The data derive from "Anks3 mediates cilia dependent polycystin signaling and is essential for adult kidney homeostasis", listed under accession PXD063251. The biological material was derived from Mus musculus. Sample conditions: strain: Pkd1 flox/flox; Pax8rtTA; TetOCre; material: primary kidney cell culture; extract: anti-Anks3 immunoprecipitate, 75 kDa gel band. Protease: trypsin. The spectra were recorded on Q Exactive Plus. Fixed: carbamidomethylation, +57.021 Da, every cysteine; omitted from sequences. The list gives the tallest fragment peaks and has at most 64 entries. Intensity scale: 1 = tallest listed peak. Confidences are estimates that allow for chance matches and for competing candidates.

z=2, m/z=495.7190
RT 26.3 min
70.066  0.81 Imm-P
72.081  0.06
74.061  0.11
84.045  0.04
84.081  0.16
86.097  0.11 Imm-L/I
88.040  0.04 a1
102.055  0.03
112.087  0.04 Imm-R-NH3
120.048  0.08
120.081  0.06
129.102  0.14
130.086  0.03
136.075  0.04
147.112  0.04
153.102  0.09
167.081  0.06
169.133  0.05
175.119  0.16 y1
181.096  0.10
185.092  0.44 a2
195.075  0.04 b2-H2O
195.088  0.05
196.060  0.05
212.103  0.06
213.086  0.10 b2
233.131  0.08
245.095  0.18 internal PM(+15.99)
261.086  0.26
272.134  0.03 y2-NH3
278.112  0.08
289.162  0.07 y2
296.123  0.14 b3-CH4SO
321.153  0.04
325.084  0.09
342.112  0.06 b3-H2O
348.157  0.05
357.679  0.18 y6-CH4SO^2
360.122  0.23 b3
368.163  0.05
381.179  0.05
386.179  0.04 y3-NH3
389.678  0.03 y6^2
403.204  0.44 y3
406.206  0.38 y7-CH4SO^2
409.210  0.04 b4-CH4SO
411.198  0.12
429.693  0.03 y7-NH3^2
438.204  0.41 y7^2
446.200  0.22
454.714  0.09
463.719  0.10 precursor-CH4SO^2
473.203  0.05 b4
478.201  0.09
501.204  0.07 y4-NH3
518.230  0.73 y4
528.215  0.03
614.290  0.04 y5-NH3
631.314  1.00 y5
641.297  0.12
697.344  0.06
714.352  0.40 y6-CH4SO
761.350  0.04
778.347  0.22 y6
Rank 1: DPM(+15.99)IDNNR
Est. probability: 0.99
Not ruled out: none close
Modified residues: oxidation on M3
Molecular formula: C38H63N13O16S
Error: -0.2 ppm
Matched intensity: 71%
Source protein: Protein arginine N-methyltransferase 5 (Prmt5, Q8CIG8)
Location: 527-534
Observed mass: 989.423 Da